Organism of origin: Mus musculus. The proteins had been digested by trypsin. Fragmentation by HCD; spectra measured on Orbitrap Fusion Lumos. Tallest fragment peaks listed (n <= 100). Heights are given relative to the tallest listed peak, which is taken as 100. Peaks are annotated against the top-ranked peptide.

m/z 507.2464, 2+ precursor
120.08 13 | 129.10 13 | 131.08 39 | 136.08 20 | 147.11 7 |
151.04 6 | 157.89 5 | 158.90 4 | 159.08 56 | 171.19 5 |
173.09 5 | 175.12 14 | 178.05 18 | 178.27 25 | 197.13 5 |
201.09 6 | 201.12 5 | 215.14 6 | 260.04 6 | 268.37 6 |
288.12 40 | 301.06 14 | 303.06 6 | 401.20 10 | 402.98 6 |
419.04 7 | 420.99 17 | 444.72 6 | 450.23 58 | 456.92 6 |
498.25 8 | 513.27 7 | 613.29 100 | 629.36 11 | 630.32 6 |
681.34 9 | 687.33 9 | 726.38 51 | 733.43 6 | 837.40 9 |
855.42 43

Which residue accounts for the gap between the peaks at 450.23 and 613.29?
The interval measures 163.06 and matches tyrosine (Y), residue mass 163.06.

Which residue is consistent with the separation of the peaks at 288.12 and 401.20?
Between the peaks lies a gap of 113.08, matching leucine or isoleucine (L/I), for which the residue mass is 113.08.

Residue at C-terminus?
Arginine (R)

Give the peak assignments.
175.12 is y1, 450.23 is y4, 613.29 is y5, 726.38 is y6, 855.42 is y7, 159.08 is b2, 288.12 is b3, 401.20 is b4, 837.40 is y7-H2O, 131.08 is a2, 498.25 is prec-H2O++, 173.09 is internal AE-CO, 201.09 is internal AE, 136.08 is Y immonium

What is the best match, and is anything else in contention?
SAELYSTSR (firm, 99%)

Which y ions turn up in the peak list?
y1, y4, y5, y6 and y7.

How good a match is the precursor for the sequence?
-4.2 ppm, based on a calculated m/z of 507.2485.

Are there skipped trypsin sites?
There are none.